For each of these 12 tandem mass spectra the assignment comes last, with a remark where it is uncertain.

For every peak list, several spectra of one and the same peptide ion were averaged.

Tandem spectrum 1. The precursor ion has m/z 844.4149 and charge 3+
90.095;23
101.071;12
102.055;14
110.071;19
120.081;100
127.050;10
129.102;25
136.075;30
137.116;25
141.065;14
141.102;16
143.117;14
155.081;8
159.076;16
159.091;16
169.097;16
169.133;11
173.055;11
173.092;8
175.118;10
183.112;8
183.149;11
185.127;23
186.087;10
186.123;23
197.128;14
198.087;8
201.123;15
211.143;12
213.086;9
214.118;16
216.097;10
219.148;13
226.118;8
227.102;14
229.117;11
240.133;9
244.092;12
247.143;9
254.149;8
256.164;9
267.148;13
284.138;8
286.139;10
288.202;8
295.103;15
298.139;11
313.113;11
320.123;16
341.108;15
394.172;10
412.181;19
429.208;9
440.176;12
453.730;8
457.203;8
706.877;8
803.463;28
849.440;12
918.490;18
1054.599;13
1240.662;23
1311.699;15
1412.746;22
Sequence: GN[Deamidated]ANVVFFDGITAGEK[Deamidated]DFSTLVAR[Deamidated]
Assignment confidence: uncertain, 60%
Lower-ranked matches: none in contention
Fragment assignments:
90.095;23 ?
101.071;12 ?
102.055;14 E immonium
110.071;19 ?
120.081;100 F immonium
127.050;10 ?
129.102;25 ?
136.075;30 ?
137.116;25 ?
141.065;14 ?
141.102;16 ?
143.117;14 ?
155.081;8 ?
159.076;16 y1-NH3
159.091;16 ?
169.097;16 ?
169.133;11 ?
173.055;11 b2
173.092;8 ?
175.118;10 ?
183.112;8 ?
183.149;11 ?
185.127;23 ?
186.087;10 ?
186.123;23 ?
197.128;14 ?
198.087;8 ?
201.123;15 ?
211.143;12 ?
213.086;9 ?
214.118;16 ?
216.097;10 a3
219.148;13 ?
226.118;8 ?
227.102;14 ?
229.117;11 ?
240.133;9 ?
244.092;12 b3
247.143;9 y2
254.149;8 ?
256.164;9 ?
267.148;13 ?
284.138;8 ?
286.139;10 ?
288.202;8 ?
295.103;15 ?
298.139;11 ?
313.113;11 ?
320.123;16 ?
341.108;15 b4-NH3
394.172;10 ?
412.181;19 ?
429.208;9 a5
440.176;12 b5-NH3
453.730;8 ?
457.203;8 b5
706.877;8 ?
803.463;28 ?
849.440;12 ?
918.490;18 ?
1054.599;13 ?
1240.662;23 ?
1311.699;15 ?
1412.746;22 ?

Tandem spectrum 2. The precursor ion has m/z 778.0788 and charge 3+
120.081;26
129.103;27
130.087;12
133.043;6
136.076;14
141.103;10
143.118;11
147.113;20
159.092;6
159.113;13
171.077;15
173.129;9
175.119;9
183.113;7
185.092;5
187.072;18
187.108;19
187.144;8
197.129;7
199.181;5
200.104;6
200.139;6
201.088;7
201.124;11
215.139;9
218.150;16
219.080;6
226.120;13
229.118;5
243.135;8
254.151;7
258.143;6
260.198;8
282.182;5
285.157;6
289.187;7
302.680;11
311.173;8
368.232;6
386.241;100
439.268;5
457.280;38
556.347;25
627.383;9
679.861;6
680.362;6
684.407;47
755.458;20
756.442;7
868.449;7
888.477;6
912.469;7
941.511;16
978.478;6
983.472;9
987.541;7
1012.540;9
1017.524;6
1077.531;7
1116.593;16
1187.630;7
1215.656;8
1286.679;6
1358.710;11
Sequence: VSTGSLIM[Carbamidomethyl]VFEVAGEAGAVAPAAK
Assignment confidence: uncertain, 55%
Lower-ranked matches: VSTGSLIMVFE[Carbamidomethyl]VAGEAGAVAPAAK - outside chance, 30%; [Carbamidomethyl]-VSTGSLIMVFEVAGEAGAVAPAAK - outside chance, 10%
Positional isomers that this scan does not fully resolve.
Fragment assignments, assuming the first:
120.081;26 F immonium
129.103;27 y1-H2O
130.087;12 y1-NH3
133.043;6 ?
136.076;14 ?
141.103;10 ?
143.118;11 ?
147.113;20 y1
159.092;6 ?
159.113;13 a2
171.077;15 ?
173.129;9 ?
175.119;9 ?
183.113;7 ?
185.092;5 ?
187.072;18 GE internal
187.108;19 b2
187.144;8 ?
197.129;7 ?
199.181;5 ?
200.104;6 AGA internal
200.139;6 y2-H2O
201.088;7 EA internal
201.124;11 y2-NH3
215.139;9 ?
218.150;16 y2
219.080;6 ?
226.120;13 ?
229.118;5 EV internal
243.135;8 ?
254.151;7 ?
258.143;6 GSL internal
260.198;8 ?
282.182;5 ?
285.157;6 ?
289.187;7 y3
302.680;11 ?
311.173;8 APAA internal
368.232;6 y4-H2O
386.241;100 y4
439.268;5 ?
457.280;38 y5
556.347;25 y6
627.383;9 y7
679.861;6 ?
680.362;6 ?
684.407;47 y8
755.458;20 ?
756.442;7 ?
868.449;7 ?
888.477;6 ?
912.469;7 ?
941.511;16 y11
978.478;6 ?
983.472;9 ?
987.541;7 ?
1012.540;9 y12
1017.524;6 ?
1077.531;7 ?
1116.593;16 ?
1187.630;7 ?
1215.656;8 ?
1286.679;6 ?
1358.710;11 ?

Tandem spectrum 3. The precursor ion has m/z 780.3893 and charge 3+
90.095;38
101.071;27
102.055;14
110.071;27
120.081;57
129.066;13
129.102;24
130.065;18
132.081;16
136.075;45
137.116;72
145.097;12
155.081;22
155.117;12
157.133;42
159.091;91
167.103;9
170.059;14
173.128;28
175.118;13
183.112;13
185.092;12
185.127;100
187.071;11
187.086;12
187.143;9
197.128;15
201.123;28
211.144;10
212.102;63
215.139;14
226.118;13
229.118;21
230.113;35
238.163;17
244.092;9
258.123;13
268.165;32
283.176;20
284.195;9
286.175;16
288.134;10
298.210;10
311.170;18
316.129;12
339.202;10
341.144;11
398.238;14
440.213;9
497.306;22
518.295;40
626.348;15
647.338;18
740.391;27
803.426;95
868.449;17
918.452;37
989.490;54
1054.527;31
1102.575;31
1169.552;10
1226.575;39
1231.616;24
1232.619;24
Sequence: LATAWEGFTK[Label:13C(6)15N(2)]GDWQNEVNVR[Label:13C(6)15N(4)]
Assignment confidence: secure, 99%
Lower-ranked matches: none in contention
Theoretical neutral mass: 2338.1461 Da
Fragment assignments:
90.095;38 ?
101.071;27 Q immonium
102.055;14 E immonium
110.071;27 ?
120.081;57 F immonium
129.066;13 ?
129.102;24 ?
130.065;18 ?
132.081;16 ?
136.075;45 ?
137.116;72 ?
145.097;12 ?
155.081;22 ?
155.117;12 ?
157.133;42 a2
159.091;91 W immonium
167.103;9 ?
170.059;14 ?
173.128;28 ?
175.118;13 ?
183.112;13 ?
185.092;12 ?
185.127;100 b2
187.071;11 ?
187.086;12 ?
187.143;9 ?
197.128;15 ?
201.123;28 ?
211.144;10 ?
212.102;63 ?
215.139;14 ?
226.118;13 ?
229.118;21 ?
230.113;35 ?
238.163;17 ?
244.092;9 ?
258.123;13 ?
268.165;32 b3-H2O
283.176;20 ?
284.195;9 y2
286.175;16 b3
288.134;10 ?
298.210;10 ?
311.170;18 ?
316.129;12 ?
339.202;10 b4-H2O
341.144;11 ?
398.238;14 y3
440.213;9 ?
497.306;22 y4
518.295;40 ?
626.348;15 y5
647.338;18 ?
740.391;27 y6
803.426;95 ?
868.449;17 y7
918.452;37 ?
989.490;54 ?
1054.527;31 y8
1102.575;31 ?
1169.552;10 y9
1226.575;39 y10
1231.616;24 ?
1232.619;24 ?

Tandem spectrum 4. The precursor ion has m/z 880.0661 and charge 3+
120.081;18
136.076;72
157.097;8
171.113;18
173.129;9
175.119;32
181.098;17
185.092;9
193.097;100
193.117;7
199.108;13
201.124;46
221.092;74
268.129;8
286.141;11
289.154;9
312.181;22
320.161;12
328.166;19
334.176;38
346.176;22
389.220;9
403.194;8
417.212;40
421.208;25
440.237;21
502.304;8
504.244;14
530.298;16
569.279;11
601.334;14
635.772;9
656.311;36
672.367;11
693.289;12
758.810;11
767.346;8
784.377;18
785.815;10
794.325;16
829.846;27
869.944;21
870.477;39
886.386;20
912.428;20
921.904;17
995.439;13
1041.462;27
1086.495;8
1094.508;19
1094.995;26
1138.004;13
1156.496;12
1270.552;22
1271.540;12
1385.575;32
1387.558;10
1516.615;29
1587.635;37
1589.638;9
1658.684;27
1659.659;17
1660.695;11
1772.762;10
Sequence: GYISPTFALAAM[Oxidation]DNDEQQTEQHR
Assignment confidence: probable, 90%
Lower-ranked matches: none in contention
Theoretical neutral mass: 2637.1765 Da
Fragment assignments:
120.081;18 F immonium
136.076;72 Y immonium
157.097;8 ?
171.113;18 ?
173.129;9 ?
175.119;32 y1
181.098;17 ?
185.092;9 ?
193.097;100 a2
193.117;7 ?
199.108;13 ?
201.124;46 ?
221.092;74 b2
268.129;8 SPT-H2O internal
286.141;11 SPT internal
289.154;9 ?
312.181;22 y2
320.161;12 TFA internal
328.166;19 PTF-H2O internal
334.176;38 b3
346.176;22 PTF internal
389.220;9 ?
403.194;8 b4-H2O
417.212;40 PTFA internal
421.208;25 b4
440.237;21 y3
502.304;8 ?
504.244;14 ?
530.298;16 PTFAL internal
569.279;11 y4
601.334;14 PTFALA internal
635.772;9 ?
656.311;36 ?
672.367;11 ?
693.289;12 ?
758.810;11 ?
767.346;8 ?
784.377;18 ?
785.815;10 ?
794.325;16 ?
829.846;27 ?
869.944;21 ?
870.477;39 ?
886.386;20 ?
912.428;20 ?
921.904;17 ?
995.439;13 ?
1041.462;27 ?
1086.495;8 ?
1094.508;19 ?
1094.995;26 ?
1138.004;13 ?
1156.496;12 ?
1270.552;22 ?
1271.540;12 ?
1385.575;32 ?
1387.558;10 ?
1516.615;29 ?
1587.635;37 ?
1589.638;9 ?
1658.684;27 ?
1659.659;17 ?
1660.695;11 ?
1772.762;10 ?

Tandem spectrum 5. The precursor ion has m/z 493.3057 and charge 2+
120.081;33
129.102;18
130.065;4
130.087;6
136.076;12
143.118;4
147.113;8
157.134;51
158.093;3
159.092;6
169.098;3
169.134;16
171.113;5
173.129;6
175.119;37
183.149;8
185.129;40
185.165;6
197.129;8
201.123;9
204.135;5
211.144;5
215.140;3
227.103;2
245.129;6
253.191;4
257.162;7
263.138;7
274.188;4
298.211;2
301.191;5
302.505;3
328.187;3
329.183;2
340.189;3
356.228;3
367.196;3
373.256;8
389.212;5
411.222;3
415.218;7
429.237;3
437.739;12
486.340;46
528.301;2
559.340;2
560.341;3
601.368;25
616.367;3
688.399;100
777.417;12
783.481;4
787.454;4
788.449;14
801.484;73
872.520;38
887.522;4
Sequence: LAISDLVVR
Assignment confidence: secure, 99%
Lower-ranked matches: none in contention
Theoretical neutral mass: 984.5968 Da
Fragment assignments:
120.081;33 ?
129.102;18 ?
130.065;4 ?
130.087;6 ?
136.076;12 ?
143.118;4 ?
147.113;8 ?
157.134;51 a2
158.093;3 y1-NH3
159.092;6 ?
169.098;3 ?
169.134;16 ?
171.113;5 ?
173.129;6 IS-CO internal
175.119;37 y1
183.149;8 ?
185.129;40 b2
185.165;6 ?
197.129;8 ?
201.123;9 IS internal
204.135;5 ?
211.144;5 ?
215.140;3 ?
227.103;2 ?
245.129;6 ?
253.191;4 ?
257.162;7 y2-NH3
263.138;7 ?
274.188;4 y2
298.211;2 b3
301.191;5 y5^2
302.505;3 ?
328.187;3 DLV internal
329.183;2 ?
340.189;3 ?
356.228;3 y3-NH3
367.196;3 ?
373.256;8 y3
389.212;5 ?
411.222;3 ?
415.218;7 SDLV internal
429.237;3 ISDL internal
437.739;12 ?
486.340;46 y4
528.301;2 ?
559.340;2 ?
560.341;3 ?
601.368;25 y5
616.367;3 ?
688.399;100 y6
777.417;12 ?
783.481;4 y7-H2O
787.454;4 ?
788.449;14 ?
801.484;73 y7
872.520;38 y8
887.522;4 ?

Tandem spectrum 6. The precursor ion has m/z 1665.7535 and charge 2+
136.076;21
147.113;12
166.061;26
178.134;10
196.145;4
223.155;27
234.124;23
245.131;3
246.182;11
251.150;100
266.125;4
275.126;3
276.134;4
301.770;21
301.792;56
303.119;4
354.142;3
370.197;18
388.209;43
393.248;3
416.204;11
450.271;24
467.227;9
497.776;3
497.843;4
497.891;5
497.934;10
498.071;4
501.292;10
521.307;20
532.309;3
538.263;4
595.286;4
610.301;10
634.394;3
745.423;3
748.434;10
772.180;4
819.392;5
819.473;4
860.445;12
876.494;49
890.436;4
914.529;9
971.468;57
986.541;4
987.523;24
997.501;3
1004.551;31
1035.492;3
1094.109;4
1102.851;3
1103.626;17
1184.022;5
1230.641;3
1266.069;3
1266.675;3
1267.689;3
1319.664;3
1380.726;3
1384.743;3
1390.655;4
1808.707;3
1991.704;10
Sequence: LDIHHAC[Carbamidomethyl]VEH[Phospho]GGEGEQTNYVQGANIAGFVK
Assignment confidence: probable, 90%
Lower-ranked matches: none in contention
Theoretical neutral mass: 3329.4925 Da
Fragment assignments:
136.076;21 Y immonium
147.113;12 y1
166.061;26 ?
178.134;10 ?
196.145;4 ?
223.155;27 ?
234.124;23 ?
245.131;3 ?
246.182;11 y2
251.150;100 ?
266.125;4 ?
275.126;3 ?
276.134;4 AGF internal
301.770;21 ?
301.792;56 ?
303.119;4 ?
354.142;3 ?
370.197;18 ?
388.209;43 IHH internal
393.248;3 y3
416.204;11 ?
450.271;24 y4
467.227;9 ?
497.776;3 ?
497.843;4 ?
497.891;5 ?
497.934;10 ?
498.071;4 ?
501.292;10 ?
521.307;20 y5
532.309;3 ?
538.263;4 ?
595.286;4 ?
610.301;10 ?
634.394;3 y6
745.423;3 ?
748.434;10 y7
772.180;4 ?
819.392;5 ?
819.473;4 y8
860.445;12 ?
876.494;49 y9
890.436;4 ?
914.529;9 ?
971.468;57 ?
986.541;4 ?
987.523;24 y10-NH3
997.501;3 ?
1004.551;31 y10
1035.492;3 ?
1094.109;4 ?
1102.851;3 ?
1103.626;17 y11
1184.022;5 y22-H2O^2
1230.641;3 ?
1266.069;3 ?
1266.675;3 y12
1267.689;3 y12+i
1319.664;3 ?
1380.726;3 y13
1384.743;3 ?
1390.655;4 ?
1808.707;3 ?
1991.704;10 ?

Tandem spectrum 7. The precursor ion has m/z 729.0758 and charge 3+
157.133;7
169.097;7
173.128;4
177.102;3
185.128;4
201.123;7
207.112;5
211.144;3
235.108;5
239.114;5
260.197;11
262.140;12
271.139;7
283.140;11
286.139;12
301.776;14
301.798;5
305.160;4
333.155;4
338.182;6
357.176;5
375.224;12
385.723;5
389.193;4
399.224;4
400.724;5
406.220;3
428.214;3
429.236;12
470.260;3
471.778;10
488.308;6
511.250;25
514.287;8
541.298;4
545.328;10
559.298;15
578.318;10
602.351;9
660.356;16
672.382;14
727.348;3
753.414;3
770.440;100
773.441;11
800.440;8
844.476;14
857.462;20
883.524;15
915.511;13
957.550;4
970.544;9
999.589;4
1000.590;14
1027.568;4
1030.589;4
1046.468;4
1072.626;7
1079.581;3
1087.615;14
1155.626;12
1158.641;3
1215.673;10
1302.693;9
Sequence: PGPHK[Acetyl]IQGIGAGFIPANLDLK
Assignment confidence: secure, 99%
Lower-ranked matches: none in contention
Theoretical neutral mass: 2184.2055 Da
Fragment assignments:
157.133;7 ?
169.097;7 PA internal
173.128;4 ?
177.102;3 ?
185.128;4 ?
201.123;7 ?
207.112;5 ?
211.144;3 IP internal
235.108;5 ?
239.114;5 ?
260.197;11 y2
262.140;12 ?
271.139;7 ?
283.140;11 PAN internal
286.139;12 ?
301.776;14 ?
301.798;5 ?
305.160;4 ?
333.155;4 GAGF internal
338.182;6 ?
357.176;5 ?
375.224;12 y3
385.723;5 y7^2
389.193;4 b4
399.224;4 ?
400.724;5 b7^2
406.220;3 ?
428.214;3 ?
429.236;12 b8^2
470.260;3 ?
471.778;10 ?
488.308;6 y4
511.250;25 PANLD internal
514.287;8 b10^2
541.298;4 ?
545.328;10 ?
559.298;15 b5
578.318;10 b12^2
602.351;9 y5
660.356;16 ?
672.382;14 b6
727.348;3 ?
753.414;3 y7-NH3
770.440;100 y7
773.441;11 ?
800.440;8 b7
844.476;14 ?
857.462;20 b8
883.524;15 y8
915.511;13 ?
957.550;4 ?
970.544;9 b9
999.589;4 ?
1000.590;14 ?
1027.568;4 b10
1030.589;4 y9
1046.468;4 ?
1072.626;7 ?
1079.581;3 ?
1087.615;14 y10
1155.626;12 b12
1158.641;3 y11
1215.673;10 y12
1302.693;9 b13

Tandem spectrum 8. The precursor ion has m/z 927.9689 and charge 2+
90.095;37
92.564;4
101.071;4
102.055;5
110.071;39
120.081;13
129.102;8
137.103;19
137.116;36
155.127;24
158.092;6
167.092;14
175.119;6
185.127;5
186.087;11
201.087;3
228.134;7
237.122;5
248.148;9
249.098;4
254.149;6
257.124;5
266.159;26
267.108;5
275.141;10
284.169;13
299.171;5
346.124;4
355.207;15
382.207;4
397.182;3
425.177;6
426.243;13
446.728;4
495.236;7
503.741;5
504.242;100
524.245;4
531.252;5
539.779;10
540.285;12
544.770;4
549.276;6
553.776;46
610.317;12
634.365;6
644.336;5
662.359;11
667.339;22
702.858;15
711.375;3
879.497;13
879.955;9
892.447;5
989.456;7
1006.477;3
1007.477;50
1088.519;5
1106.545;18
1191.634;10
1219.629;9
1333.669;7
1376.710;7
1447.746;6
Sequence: SR[Carbamidomethyl]TH[Carbamidomethyl]LTE[Carbamidomethyl]DVINAAEK
Assignment confidence: outside chance, 15%
Lower-ranked matches: SR[Carbamidomethyl]TH[Carbamidomethyl]LTED[Carbamidomethyl]VINAAEK - outside chance, 15%; [Carbamidomethyl]-SR[Carbamidomethyl]TH[Carbamidomethyl]LTEDVINAAEK - outside chance, 10%; SR[Carbamidomethyl]TH[Carbamidomethyl]LTEDVINAAE[Carbamidomethyl]K - outside chance, 10%
Positional isomers that this scan does not fully resolve.
Fragment assignments, assuming the first:
90.095;37 ?
92.564;4 ?
101.071;4 ?
102.055;5 E immonium
110.071;39 H immonium
120.081;13 ?
129.102;8 y1-H2O
137.103;19 ?
137.116;36 ?
155.127;24 ?
158.092;6 ?
167.092;14 ?
175.119;6 ?
185.127;5 ?
186.087;11 ?
201.087;3 ?
228.134;7 ?
237.122;5 ?
248.148;9 ?
249.098;4 ?
254.149;6 ?
257.124;5 ?
266.159;26 ?
267.108;5 ?
275.141;10 ?
284.169;13 ?
299.171;5 ?
346.124;4 ?
355.207;15 ?
382.207;4 ?
397.182;3 ?
425.177;6 ?
426.243;13 ?
446.728;4 ?
495.236;7 ?
503.741;5 ?
504.242;100 ?
524.245;4 ?
531.252;5 ?
539.779;10 ?
540.285;12 ?
544.770;4 ?
549.276;6 ?
553.776;46 ?
610.317;12 ?
634.365;6 ?
644.336;5 ?
662.359;11 b10^2
667.339;22 ?
702.858;15 ?
711.375;3 ?
879.497;13 ?
879.955;9 ?
892.447;5 ?
989.456;7 ?
1006.477;3 ?
1007.477;50 ?
1088.519;5 ?
1106.545;18 ?
1191.634;10 ?
1219.629;9 ?
1333.669;7 ?
1376.710;7 ?
1447.746;6 ?

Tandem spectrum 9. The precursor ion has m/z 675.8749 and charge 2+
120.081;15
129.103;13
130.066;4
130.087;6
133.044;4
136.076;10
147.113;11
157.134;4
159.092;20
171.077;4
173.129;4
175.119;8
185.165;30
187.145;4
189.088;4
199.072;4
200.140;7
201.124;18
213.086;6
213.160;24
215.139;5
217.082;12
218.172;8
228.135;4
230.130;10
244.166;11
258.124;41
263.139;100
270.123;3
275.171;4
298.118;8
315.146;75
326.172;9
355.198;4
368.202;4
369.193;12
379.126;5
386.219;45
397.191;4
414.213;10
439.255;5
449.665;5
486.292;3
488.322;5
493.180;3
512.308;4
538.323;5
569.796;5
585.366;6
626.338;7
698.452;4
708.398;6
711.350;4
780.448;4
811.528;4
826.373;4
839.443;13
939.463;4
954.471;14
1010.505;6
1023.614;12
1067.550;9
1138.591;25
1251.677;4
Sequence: VLALDMGALVAGAK, carrying a sodium ion in place of a proton (+21.982 Da) at an undetermined site
Assignment confidence: secure, 99%
Lower-ranked matches: none in contention
Fragment assignments:
120.081;15 ?
129.103;13 ?
130.066;4 ?
130.087;6 ?
133.044;4 ?
136.076;10 ?
147.113;11 ?
157.134;4 ?
159.092;20 ?
171.077;4 ?
173.129;4 ?
175.119;8 ?
185.165;30 a2
187.145;4 ?
189.088;4 ?
199.072;4 ?
200.140;7 ?
201.124;18 ?
213.086;6 ?
213.160;24 b2
215.139;5 ?
217.082;12 ?
218.172;8 ?
228.135;4 ?
230.130;10 ?
244.166;11 ?
258.124;41 ?
263.139;100 ?
270.123;3 ?
275.171;4 ?
298.118;8 ?
315.146;75 ?
326.172;9 ?
355.198;4 ?
368.202;4 ?
369.193;12 ?
379.126;5 ?
386.219;45 ?
397.191;4 ?
414.213;10 ?
439.255;5 ?
449.665;5 ?
486.292;3 ?
488.322;5 ?
493.180;3 ?
512.308;4 b5
538.323;5 ?
569.796;5 y12^2
585.366;6 ?
626.338;7 y13^2
698.452;4 ?
708.398;6 y8
711.350;4 ?
780.448;4 ?
811.528;4 ?
826.373;4 ?
839.443;13 y9
939.463;4 ?
954.471;14 y10
1010.505;6 ?
1023.614;12 ?
1067.550;9 y11
1138.591;25 y12
1251.677;4 y13

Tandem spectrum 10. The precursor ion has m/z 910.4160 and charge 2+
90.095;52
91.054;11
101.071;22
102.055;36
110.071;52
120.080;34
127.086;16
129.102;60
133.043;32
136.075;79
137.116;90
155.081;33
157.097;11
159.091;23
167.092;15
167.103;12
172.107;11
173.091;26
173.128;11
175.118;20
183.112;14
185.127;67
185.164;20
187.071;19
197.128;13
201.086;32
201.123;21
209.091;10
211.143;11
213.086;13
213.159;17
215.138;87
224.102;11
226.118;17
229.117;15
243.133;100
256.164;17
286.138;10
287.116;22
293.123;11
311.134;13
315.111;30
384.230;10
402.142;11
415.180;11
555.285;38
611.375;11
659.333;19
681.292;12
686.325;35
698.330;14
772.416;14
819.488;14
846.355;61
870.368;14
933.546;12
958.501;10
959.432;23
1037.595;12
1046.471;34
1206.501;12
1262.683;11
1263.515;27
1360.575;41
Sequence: IEIPGC[Carbamidomethyl]SLC[Carbamidomethyl]M[Carbamidomethyl]GNQAR[Carbamidomethyl]
Assignment confidence: uncertain, 60%
Lower-ranked matches: none in contention
Fragment assignments:
90.095;52 ?
91.054;11 ?
101.071;22 Q immonium
102.055;36 E immonium
110.071;52 ?
120.080;34 ?
127.086;16 ?
129.102;60 ?
133.043;32 C(cam) immonium
136.075;79 ?
137.116;90 ?
155.081;33 ?
157.097;11 ?
159.091;23 ?
167.092;15 ?
167.103;12 ?
172.107;11 ?
173.091;26 ?
173.128;11 ?
175.118;20 ?
183.112;14 ?
185.127;67 ?
185.164;20 ?
187.071;19 ?
197.128;13 ?
201.086;32 ?
201.123;21 ?
209.091;10 ?
211.143;11 ?
213.086;13 ?
213.159;17 ?
215.138;87 a2
224.102;11 ?
226.118;17 ?
229.117;15 ?
243.133;100 b2
256.164;17 ?
286.138;10 ?
287.116;22 ?
293.123;11 ?
311.134;13 ?
315.111;30 ?
384.230;10 ?
402.142;11 ?
415.180;11 ?
555.285;38 ?
611.375;11 ?
659.333;19 ?
681.292;12 ?
686.325;35 ?
698.330;14 ?
772.416;14 ?
819.488;14 ?
846.355;61 ?
870.368;14 ?
933.546;12 ?
958.501;10 ?
959.432;23 ?
1037.595;12 ?
1046.471;34 y8-NH3
1206.501;12 ?
1262.683;11 ?
1263.515;27 ?
1360.575;41 ?

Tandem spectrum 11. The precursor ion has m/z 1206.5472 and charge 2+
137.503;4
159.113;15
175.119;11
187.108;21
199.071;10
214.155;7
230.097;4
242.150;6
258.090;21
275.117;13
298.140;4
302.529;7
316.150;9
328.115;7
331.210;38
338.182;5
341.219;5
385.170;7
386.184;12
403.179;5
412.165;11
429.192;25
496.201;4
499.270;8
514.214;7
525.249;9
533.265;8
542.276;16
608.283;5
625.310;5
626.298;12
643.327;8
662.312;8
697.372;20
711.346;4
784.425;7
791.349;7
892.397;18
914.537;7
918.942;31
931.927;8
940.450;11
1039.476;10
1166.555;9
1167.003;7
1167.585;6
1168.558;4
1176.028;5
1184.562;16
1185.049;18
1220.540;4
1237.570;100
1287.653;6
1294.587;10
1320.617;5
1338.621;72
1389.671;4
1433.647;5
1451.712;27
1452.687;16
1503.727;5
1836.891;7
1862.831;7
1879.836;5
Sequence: SVESE[Carboxy]PC[Carbamidomethyl]KITPTFTEESDGVR
Assignment confidence: secure, 99%
Lower-ranked matches: none in contention
Theoretical neutral mass: 2411.0798 Da
Fragment assignments:
137.503;4 ?
159.113;15 a2
175.119;11 y1
187.108;21 b2
199.071;10 ?
214.155;7 ?
230.097;4 PC[Carbamidomethyl]-CO internal
242.150;6 ?
258.090;21 PC[Carbamidomethyl] internal
275.117;13 ?
298.140;4 b3-H2O
302.529;7 ?
316.150;9 b3
328.115;7 ?
331.210;38 y3
338.182;5 ?
341.219;5 ?
385.170;7 b4-H2O
386.184;12 PC[Carbamidomethyl]K internal
403.179;5 b4
412.165;11 ?
429.192;25 ?
496.201;4 ?
499.270;8 PC[Carbamidomethyl]KI internal
514.214;7 ?
525.249;9 ?
533.265;8 y5
542.276;16 ?
608.283;5 ?
625.310;5 ?
626.298;12 ?
643.327;8 ?
662.312;8 y6
697.372;20 PC[Carbamidomethyl]KITP internal
711.346;4 ?
784.425;7 ?
791.349;7 y7
892.397;18 y8
914.537;7 ?
918.942;31 y16^2
931.927;8 b16-NH3^2
940.450;11 ?
1039.476;10 y9
1166.555;9 ?
1167.003;7 ?
1167.585;6 ?
1168.558;4 ?
1176.028;5 ?
1184.562;16 ?
1185.049;18 ?
1220.540;4 y11-NH3
1237.570;100 y11
1287.653;6 ?
1294.587;10 ?
1320.617;5 y12-H2O
1338.621;72 y12
1389.671;4 ?
1433.647;5 ?
1451.712;27 y13
1452.687;16 ?
1503.727;5 ?
1836.891;7 y16
1862.831;7 b16-NH3
1879.836;5 b16

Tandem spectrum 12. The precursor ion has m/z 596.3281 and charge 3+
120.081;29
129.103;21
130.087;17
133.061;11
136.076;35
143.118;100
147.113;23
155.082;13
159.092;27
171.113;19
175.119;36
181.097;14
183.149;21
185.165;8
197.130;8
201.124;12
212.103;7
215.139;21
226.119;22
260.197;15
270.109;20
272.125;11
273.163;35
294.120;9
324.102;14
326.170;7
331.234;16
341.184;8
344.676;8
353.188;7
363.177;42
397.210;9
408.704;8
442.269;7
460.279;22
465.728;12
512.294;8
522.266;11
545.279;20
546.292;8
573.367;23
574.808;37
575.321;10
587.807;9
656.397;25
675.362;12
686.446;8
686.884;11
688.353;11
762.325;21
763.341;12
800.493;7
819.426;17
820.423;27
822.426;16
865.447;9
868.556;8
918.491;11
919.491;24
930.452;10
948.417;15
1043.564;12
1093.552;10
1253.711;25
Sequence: GLPQ[Deamidated]HPIDQNLIEALK
Assignment confidence: secure, 98%
Lower-ranked matches: none in contention
Theoretical neutral mass: 1785.9625 Da
Fragment assignments:
120.081;29 ?
129.103;21 y1-H2O
130.087;17 y1-NH3
133.061;11 ?
136.076;35 ?
143.118;100 a2
147.113;23 y1
155.082;13 ?
159.092;27 ?
171.113;19 b2
175.119;36 ?
181.097;14 ?
183.149;21 ?
185.165;8 ?
197.130;8 ?
201.124;12 ?
212.103;7 ?
215.139;21 ?
226.119;22 ?
260.197;15 y2
270.109;20 ?
272.125;11 ?
273.163;35 ?
294.120;9 ?
324.102;14 ?
326.170;7 PID internal
331.234;16 y3
341.184;8 ?
344.676;8 ?
353.188;7 ?
363.177;42 ?
397.210;9 b4
408.704;8 ?
442.269;7 y4-H2O
460.279;22 y4
465.728;12 ?
512.294;8 ?
522.266;11 ?
545.279;20 ?
546.292;8 ?
573.367;23 y5
574.808;37 ?
575.321;10 ?
587.807;9 ?
656.397;25 ?
675.362;12 ?
686.446;8 y6
686.884;11 y12-H2O^2
688.353;11 ?
762.325;21 ?
763.341;12 ?
800.493;7 y7
819.426;17 ?
820.423;27 ?
822.426;16 ?
865.447;9 ?
868.556;8 ?
918.491;11 ?
919.491;24 ?
930.452;10 ?
948.417;15 ?
1043.564;12 y9
1093.552;10 ?
1253.711;25 y11

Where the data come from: Sample origin: Escherichia coli. Spectra were acquired by HCD fragmentation.